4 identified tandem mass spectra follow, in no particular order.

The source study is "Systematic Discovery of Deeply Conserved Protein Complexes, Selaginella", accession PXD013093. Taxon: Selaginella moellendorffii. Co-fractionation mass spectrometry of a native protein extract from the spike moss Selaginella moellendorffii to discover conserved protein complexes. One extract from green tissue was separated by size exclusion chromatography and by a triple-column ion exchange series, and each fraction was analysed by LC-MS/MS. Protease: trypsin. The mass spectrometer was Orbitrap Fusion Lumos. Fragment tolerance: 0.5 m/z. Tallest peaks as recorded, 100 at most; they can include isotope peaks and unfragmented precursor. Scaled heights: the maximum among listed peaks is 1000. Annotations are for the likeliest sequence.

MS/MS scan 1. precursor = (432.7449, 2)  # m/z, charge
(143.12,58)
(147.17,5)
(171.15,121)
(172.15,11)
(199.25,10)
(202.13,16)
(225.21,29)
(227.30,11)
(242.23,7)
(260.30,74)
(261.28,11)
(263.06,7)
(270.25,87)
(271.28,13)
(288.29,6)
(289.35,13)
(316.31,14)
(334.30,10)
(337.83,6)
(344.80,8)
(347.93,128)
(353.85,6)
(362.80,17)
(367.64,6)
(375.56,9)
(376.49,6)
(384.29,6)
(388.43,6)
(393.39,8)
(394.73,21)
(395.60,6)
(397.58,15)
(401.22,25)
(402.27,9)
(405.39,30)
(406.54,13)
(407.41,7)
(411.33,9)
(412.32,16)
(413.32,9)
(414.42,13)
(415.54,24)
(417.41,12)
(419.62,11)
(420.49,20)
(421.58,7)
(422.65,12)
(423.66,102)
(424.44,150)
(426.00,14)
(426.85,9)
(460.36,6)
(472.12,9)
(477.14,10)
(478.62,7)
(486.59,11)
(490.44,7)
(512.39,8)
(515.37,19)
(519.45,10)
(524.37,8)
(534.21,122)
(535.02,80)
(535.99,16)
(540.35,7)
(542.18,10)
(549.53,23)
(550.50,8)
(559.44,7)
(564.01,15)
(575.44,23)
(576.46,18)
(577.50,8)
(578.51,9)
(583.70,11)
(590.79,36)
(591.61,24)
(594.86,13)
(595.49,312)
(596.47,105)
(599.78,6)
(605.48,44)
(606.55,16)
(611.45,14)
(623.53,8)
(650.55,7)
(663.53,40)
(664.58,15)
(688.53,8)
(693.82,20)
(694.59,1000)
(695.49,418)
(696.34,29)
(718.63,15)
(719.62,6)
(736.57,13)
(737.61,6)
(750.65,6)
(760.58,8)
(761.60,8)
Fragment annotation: y2 (260.30) | y5 (595.49) | y6 (694.59) | y6++ (347.93) | b2 (171.15) | b3 (270.25) | b6 (605.48) | a2 (143.12) | a4 (405.39) | precursor-H2O++ (423.66) | y5 M+1 (596.47) | b6 M+1 (606.55) | y6 M+1 (695.49)
Proposed peptide: AVVYGDIK - 0.95
Chemical formula: C40H65N9O12; Calculated monoisotopic mass: 863.4753 Da; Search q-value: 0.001

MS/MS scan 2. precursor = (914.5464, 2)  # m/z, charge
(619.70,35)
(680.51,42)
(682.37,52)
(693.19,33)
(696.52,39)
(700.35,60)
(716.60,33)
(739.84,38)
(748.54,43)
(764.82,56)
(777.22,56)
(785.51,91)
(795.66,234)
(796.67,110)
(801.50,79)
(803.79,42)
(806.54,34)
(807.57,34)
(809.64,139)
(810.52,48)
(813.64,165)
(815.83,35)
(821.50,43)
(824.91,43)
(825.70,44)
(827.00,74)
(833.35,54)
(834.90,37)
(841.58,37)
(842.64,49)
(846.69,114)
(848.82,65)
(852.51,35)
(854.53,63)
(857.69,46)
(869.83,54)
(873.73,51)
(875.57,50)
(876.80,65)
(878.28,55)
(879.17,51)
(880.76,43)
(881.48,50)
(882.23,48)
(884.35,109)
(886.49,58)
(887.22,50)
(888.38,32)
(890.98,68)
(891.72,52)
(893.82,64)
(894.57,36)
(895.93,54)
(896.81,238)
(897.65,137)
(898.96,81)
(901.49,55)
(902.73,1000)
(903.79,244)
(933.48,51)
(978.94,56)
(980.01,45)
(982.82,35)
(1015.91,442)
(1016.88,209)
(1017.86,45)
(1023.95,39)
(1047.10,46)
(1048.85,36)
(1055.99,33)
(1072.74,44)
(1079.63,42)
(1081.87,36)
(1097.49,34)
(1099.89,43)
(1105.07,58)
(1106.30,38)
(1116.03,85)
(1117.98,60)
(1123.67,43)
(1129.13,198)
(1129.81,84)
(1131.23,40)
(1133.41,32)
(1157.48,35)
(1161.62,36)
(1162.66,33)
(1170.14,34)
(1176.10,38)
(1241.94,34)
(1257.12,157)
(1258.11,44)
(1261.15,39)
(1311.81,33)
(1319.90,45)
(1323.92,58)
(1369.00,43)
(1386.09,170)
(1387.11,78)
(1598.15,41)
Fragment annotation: y8 (902.73) | y9 (1015.91) | y10 (1129.13) | y11 (1257.12) | y12 (1386.09) | b7 (813.64) | y12-NH3 (1369.00) | b7-H2O (795.66) | y8 M+1 (903.79) | y9 M+1 (1016.88) | y11 M+1 (1258.11) | y12 M+1 (1387.11)
Proposed peptide: EVTIEQLLPTFLALLK - 0.90
Chemical formula: C87H146N18O24; Calculated monoisotopic mass: 1827.0757 Da; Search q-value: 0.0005

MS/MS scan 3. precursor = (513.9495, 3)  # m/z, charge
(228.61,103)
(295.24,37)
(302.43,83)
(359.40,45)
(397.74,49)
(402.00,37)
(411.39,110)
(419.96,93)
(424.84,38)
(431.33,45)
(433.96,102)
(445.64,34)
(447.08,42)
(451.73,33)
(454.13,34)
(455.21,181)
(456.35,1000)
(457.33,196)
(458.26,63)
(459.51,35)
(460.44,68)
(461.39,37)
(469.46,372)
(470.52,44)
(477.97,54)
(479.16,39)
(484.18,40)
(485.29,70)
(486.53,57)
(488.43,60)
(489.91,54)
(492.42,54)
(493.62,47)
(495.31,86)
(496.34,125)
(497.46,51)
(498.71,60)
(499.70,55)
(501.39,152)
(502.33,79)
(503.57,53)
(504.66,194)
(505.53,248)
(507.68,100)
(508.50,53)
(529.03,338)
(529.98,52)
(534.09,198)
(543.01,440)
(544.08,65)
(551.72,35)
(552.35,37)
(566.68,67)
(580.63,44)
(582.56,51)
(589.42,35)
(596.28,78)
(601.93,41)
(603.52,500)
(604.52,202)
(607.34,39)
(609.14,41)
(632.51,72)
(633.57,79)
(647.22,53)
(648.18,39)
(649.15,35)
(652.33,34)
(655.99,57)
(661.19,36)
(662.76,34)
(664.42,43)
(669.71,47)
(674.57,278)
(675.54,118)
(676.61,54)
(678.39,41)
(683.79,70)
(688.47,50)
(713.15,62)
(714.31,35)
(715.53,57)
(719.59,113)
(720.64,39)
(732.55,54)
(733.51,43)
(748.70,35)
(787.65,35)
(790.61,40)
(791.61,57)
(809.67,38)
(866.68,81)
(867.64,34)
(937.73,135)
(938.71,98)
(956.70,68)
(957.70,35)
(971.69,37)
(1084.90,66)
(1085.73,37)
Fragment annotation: y3 (359.40) | y4 (456.35) | y5 (603.52) | y5++ (302.43) | y6 (674.57) | y8++ (455.21) | b6 (632.51) | b7 (719.59) | b8 (866.68) | b8++ (433.96) | b9 (937.73) | b9++ (469.46) | b10++ (543.01) | b10-H2O++ (534.09) | y7++ or b4-NH3 (411.39) | y4 M+1 (457.33) | y5 M+1 (604.52) | y6 M+1 (675.54) | b7 M+1 (720.64) | b8 M+1 (867.64) | b9 M+1 (938.71)
Proposed peptide: LKDAGFSFAFPAIR - 0.99
Chemical formula: C74H110N18O18; Calculated monoisotopic mass: 1538.8245 Da; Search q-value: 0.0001

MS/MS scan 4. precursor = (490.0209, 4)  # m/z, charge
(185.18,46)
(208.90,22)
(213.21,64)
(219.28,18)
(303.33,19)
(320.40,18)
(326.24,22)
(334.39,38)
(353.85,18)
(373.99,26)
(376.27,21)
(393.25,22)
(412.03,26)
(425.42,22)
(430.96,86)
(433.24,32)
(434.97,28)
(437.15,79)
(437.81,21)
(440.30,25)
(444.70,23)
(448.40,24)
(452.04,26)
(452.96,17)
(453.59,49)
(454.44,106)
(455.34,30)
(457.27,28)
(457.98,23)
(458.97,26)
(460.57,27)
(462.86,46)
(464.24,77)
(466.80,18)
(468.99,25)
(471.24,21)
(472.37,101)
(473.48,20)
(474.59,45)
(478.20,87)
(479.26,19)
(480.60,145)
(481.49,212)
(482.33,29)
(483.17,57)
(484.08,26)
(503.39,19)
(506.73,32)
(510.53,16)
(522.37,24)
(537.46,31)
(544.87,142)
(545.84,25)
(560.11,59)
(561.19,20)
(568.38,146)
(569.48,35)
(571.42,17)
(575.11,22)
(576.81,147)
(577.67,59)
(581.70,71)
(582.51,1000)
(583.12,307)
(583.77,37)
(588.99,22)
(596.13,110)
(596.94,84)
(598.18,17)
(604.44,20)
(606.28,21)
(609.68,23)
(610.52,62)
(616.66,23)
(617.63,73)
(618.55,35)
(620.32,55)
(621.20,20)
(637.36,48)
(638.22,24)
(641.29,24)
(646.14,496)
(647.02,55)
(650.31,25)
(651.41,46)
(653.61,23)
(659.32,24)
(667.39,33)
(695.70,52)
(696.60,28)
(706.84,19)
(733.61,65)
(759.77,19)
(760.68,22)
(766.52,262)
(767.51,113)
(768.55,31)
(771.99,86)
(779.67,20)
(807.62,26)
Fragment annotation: y11++ (646.14) | y11+++ (430.96) | y14+++ (544.87) | y15+++ (582.51) | b2 (213.21) | b3 (326.24) | b4 (440.30) | b5 (568.38) | b6 (667.39) | y6-H2O (766.52) | b5 M+1 (569.48) | y6-H2O M+1 (767.51)
Proposed peptide: VIINQVGDNGYRPDLKR - 0.99
Chemical formula: C85H141N27O26; Calculated monoisotopic mass: 1956.0541 Da; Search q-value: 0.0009